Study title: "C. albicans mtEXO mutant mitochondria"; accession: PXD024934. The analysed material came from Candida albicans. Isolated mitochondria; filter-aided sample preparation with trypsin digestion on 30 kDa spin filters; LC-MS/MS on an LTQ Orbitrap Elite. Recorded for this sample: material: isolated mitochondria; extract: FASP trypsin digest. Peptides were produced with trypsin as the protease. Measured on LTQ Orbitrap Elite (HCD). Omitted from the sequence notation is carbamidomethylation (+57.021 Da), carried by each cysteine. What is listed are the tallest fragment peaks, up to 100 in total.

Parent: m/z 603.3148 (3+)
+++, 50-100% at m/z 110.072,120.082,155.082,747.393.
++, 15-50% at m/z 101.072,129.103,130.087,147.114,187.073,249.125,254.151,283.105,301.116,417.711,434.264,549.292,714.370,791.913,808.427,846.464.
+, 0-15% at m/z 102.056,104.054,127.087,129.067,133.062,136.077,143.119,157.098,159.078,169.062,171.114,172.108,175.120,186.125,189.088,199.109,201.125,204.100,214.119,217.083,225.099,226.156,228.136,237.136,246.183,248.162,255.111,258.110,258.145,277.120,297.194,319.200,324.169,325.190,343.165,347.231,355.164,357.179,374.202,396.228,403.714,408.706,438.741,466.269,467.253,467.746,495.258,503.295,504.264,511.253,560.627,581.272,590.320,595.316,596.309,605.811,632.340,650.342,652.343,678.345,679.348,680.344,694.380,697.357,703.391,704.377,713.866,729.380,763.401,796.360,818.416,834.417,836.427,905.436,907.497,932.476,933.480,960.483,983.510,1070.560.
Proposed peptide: GAPGVAADVSHVPTN(deam)STVK (high, 99%)
Mods: deamidation on N15 | Molecular formula: C77H126N22O28 | Theoretical neutral mass: 1806.9112 Da | Error: +6.3 ppm | Intensity explained: 41% | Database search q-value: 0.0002 | From protein: Malate dehydrogenase (MDH1-1, Q5AMP4) | Residues: 53-71 | Residues the ladder does not order: G1-A2, A7-V9, S10-H11
Labelled peaks:
147.114: y1
246.183: y2
347.231: y3
434.264: y4
549.292: y5
650.342: y6
747.393: y7
374.202: y7^2+
846.464: y8
1070.560: y10
678.345: y13^2+
713.866: y14^2+
763.401: y15^2+
791.913: y16^2+
560.627: y17^3+
129.067: b2
129.103: y1-H2O
130.087: y1-NH3
729.380: y7-H2O
101.072: a2
228.136: internal-GVA
254.151: internal-PGV
258.110: internal-AAD
324.169: internal-VSH
325.190: internal-APGV
357.179: internal-VAAD
396.228: internal-PGVAA
511.253: internal-PGVAAD
110.072: imm. H
714.370: y14^2+ iso1